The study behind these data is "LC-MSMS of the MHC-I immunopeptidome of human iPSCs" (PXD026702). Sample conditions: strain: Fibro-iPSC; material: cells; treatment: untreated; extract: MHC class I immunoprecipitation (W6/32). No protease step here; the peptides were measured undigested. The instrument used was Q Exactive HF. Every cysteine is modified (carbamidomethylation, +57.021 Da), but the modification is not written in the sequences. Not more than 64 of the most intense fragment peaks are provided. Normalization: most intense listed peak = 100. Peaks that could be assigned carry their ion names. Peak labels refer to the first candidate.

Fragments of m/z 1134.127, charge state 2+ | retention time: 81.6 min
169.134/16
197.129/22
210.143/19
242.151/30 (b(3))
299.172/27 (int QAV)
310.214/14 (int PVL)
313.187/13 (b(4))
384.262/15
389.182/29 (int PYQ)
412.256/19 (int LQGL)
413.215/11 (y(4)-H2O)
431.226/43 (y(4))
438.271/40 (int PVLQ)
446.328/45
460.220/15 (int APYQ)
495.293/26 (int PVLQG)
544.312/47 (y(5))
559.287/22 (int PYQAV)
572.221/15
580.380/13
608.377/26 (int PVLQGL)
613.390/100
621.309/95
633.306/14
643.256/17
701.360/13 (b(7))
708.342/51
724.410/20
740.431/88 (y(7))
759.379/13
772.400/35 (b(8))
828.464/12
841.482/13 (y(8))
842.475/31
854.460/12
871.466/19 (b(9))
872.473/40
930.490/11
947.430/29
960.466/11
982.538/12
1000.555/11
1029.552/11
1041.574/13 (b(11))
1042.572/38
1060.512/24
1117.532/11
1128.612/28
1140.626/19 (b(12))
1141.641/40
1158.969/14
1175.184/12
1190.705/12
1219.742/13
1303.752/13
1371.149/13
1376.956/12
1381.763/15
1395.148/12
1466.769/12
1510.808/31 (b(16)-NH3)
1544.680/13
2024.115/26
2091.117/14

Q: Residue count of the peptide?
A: 23 residues long.

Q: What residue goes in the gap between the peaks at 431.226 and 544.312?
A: A residue mass of 113.084, that of leucine or isoleucine (L/I), matches the observed gap of 113.086.

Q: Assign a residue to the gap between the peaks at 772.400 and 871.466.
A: Difference 99.066, in line with valine (V) (residue mass 99.068).

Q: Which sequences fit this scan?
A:
- LAGAPYQAVGLVQGTTPVLQGLN	0.99

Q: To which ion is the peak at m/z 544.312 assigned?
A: The m/z 544.312 peak is y(5), meaning the last 5 residues (LQGLN), charge 1+.

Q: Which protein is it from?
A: D-3-phosphoglycerate dehydrogenase (PHGDH, O43175), residues 427 to 449.